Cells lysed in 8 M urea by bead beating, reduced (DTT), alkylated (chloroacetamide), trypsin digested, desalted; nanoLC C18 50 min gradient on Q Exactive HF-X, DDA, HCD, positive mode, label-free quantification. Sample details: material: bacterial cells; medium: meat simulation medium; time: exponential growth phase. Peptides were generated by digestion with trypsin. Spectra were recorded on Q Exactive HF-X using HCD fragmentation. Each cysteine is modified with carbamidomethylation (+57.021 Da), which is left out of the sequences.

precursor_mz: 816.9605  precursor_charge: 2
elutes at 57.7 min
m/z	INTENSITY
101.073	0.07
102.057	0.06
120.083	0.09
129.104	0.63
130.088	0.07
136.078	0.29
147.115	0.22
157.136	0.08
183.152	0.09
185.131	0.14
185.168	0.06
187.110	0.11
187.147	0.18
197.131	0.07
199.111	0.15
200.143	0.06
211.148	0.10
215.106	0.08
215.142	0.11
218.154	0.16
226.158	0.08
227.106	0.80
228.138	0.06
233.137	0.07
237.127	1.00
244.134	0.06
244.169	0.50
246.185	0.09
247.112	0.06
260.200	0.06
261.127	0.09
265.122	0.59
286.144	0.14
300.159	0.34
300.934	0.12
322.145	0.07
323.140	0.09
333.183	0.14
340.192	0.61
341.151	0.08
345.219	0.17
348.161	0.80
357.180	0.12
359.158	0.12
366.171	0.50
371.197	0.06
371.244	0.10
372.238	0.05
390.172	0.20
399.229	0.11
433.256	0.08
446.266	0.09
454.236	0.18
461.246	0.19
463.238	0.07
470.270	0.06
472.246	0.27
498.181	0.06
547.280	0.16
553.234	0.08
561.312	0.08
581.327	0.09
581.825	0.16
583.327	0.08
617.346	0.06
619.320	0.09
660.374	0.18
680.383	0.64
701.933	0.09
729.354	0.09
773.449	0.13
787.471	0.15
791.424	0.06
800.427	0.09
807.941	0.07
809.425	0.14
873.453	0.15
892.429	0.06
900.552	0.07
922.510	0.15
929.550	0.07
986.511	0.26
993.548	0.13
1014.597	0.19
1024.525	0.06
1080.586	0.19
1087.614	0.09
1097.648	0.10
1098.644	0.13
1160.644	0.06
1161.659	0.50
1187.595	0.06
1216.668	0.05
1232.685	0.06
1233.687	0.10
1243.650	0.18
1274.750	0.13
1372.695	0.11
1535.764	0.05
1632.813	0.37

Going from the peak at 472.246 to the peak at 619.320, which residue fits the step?
The residue matching the gap of 147.074 is phenylalanine (F), residue mass 147.068.

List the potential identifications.
DDKLFNLSLEITPK - almost certain, 99%

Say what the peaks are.
147.115 = y1 | 244.169 = y2 | 345.219 = y3 | 787.471 = y7 | 900.552 = y8 | 1014.597 = y9 | 1161.659 = y10 | 581.327 = y10++ | 1274.750 = y11 | 701.933 = y12++ | 359.158 = b3 | 472.246 = b4 | 619.320 = b5 | 129.104 = y1-H2O | 130.088 = y1-NH3 | 226.158 = y2-H2O | 341.151 = b3-H2O | 454.236 = b4-H2O | 1372.695 = b12-NH3 | 807.941 = parent-H2O++ | 102.057 = E immonium | 120.083 = F immonium
Likely co-fragmented peptide: TYTLPELPYEYSALEPHIDAK/3 at m/z 817.42, with 218.154 = y2 | 265.122 = b2 | 333.183 = y3 | 366.171 = b3 | 446.266 = y4 | 583.327 = y5 | 680.383 = y6 | 809.425 = y7 | 922.510 = y8 | 993.548 = y9 | 1080.586 = y10 | 1243.650 = y11 | 1535.764 = y13 | 1632.813 = y14